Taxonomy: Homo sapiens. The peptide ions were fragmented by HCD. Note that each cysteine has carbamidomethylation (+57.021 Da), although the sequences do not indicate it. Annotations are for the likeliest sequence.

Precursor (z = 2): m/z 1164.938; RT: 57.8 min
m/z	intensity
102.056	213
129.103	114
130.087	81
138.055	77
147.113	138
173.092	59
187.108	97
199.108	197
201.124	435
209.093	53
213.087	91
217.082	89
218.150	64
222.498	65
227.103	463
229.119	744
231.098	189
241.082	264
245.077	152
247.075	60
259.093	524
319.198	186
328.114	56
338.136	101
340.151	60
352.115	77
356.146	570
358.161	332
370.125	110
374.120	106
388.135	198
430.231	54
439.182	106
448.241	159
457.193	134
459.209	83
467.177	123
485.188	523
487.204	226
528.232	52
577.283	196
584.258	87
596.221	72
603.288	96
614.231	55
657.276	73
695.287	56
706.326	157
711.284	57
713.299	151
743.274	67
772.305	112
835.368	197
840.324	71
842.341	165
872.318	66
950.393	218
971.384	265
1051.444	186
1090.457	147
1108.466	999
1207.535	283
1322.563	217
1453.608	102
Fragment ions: 147.113 [y1 +K] | 218.150 [y2 +A] | 319.198 [y3 +T] | 448.241 [y4 +E] | 577.283 [y5 +E] | 706.326 [y6 +E] | 835.368 [y7 +E] | 950.393 [y8 +D] | 1051.444 [y9 +T] | 1108.466 [y10 +G] | 1207.535 [y11 +V] | 1322.563 [y12 +D] | 1453.608 [y13 +M] | 259.093 [b2 +EQ(deam)] | 374.120 [b3 +D] | 129.103 [y1-18] | 130.087 [y1-17] | 201.124 [y2-17] | 430.231 [y4-18] | 1090.457 [y10-18] | 241.082 [b2-18] | 102.056 [a1] | 231.098 [a2] | 173.092 [int(TA)] | 217.082 [int(TD)] | 245.077 [int(Q(deam)D)] | 247.075 [int(MD)] | 370.125 [int(EEE-18)] | 388.135 [int(EEE)]
Best candidate: EQ(deam)DEDEEMDVGTDEEEETAK 0.99
PTMs: deamidation on Q2; Monoisotopic mass: 2327.8595 Da; Backbone bonds with an ion: 15 of 19; Source protein: Endoplasmin (HSP90B1, P14625); Protein positions: 775-794; Residues whose order the peaks leave open: E1-Q2, E4-E7